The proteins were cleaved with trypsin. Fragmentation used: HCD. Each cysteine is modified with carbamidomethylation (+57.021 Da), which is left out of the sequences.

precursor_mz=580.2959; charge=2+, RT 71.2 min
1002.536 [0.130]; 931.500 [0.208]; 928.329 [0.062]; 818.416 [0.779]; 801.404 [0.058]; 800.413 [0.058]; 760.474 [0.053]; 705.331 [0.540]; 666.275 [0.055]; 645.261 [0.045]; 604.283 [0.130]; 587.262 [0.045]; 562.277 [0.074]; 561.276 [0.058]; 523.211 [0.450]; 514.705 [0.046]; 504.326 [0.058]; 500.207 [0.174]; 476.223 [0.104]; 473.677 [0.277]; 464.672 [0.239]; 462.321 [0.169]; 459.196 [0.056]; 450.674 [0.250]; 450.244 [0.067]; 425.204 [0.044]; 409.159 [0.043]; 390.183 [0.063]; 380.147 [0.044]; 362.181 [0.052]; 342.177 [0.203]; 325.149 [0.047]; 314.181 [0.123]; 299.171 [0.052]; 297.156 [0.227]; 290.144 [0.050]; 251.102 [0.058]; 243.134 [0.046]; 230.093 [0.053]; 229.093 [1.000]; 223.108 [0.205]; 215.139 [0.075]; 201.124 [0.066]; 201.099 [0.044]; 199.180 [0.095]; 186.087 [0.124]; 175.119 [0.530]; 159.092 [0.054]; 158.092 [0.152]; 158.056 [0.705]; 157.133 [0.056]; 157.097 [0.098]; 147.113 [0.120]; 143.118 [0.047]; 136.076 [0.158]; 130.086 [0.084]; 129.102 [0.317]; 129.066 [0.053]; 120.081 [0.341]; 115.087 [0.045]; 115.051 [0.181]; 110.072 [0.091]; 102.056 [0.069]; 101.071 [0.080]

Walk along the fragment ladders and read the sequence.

The precursor has m/z 580.2959 and charge 2+, which gives a neutral mass of 1158.577 Da.

y series, C-terminal end first, starting from the mass of water plus a proton (19.018):
y1 175.119: +156.101 = R
y2 290.144: +115.025 = D
y3 476.223: +186.079 = W
y4 604.283: +128.060 = Q
y5 705.331: +101.048 = T
y6 818.416: +113.085 = L/I
y7 931.500: +113.084 = L/I
y8 1002.536: +71.036 = A
Intact peptide (MH+) less the final y ion: 157.05 = N with the terminal +43.01

Start at 1.007 (a proton) and follow the b series from the N-terminus:
b1 158.056: +157.049 = N with the terminal +43.01
b2 229.093: +71.037 = A
b3 342.177: +113.084 = L/I

The peptide assignment is (+43.01)-NAILTQWDR, for which the calculated mass is 1158.578 Da. The ladders do not distinguish L from I.

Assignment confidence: very strong, 99%
Peak labels: {"imm. Q": 101.071, "b1": 158.056, "y1-NH3": 158.092, "imm. W": 159.092, "y1": 175.119, "a2": 201.099, "internal LT": 215.139, "b2": 229.093, "y2": 290.144, "a3": 314.181, "b3-NH3": 325.149, "b3": 342.177, "y3-NH3": 459.196, "y3": 476.223, "y4-NH3": 587.262, "y4": 604.283, "y5": 705.331, "y6-H2O": 800.413, "y6": 818.416, "y7": 931.500, "y8": 1002.536}